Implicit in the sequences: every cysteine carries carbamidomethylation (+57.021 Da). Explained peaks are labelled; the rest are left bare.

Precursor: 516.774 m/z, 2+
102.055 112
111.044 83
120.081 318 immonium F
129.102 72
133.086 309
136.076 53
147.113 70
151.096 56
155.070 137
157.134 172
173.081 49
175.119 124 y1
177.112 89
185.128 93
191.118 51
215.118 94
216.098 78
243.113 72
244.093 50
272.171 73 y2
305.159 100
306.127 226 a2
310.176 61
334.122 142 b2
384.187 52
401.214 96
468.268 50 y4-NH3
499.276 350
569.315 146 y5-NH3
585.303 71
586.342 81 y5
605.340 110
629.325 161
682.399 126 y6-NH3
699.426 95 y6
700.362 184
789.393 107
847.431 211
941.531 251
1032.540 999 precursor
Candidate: [Delta:H(2)C(2)]-CFLTGRPR
Match confidence: high, 85%
Also possible: something unlisted - very low, 15%
PTMs: an acetaldehyde adduct on the N-terminus; Calculated monoisotopic mass: 1031.5335 Da; Explained intensity: 41%; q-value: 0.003; Residues the ladder does not order: C1-F2, T4-R6

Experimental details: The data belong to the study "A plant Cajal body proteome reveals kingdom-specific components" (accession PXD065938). The analysed material came from Nicotiana benthamiana. Experimental condition: material: leaf; extract: streptavidin-enriched biotinylated proteins; treatment: biotin labelling; method: Q Exactive HF, top7; pooled peak list. Enzymatic digestion was performed using trypsin. Fragment m/z values are singly charged equivalents where a charge could be assigned, and as recorded otherwise.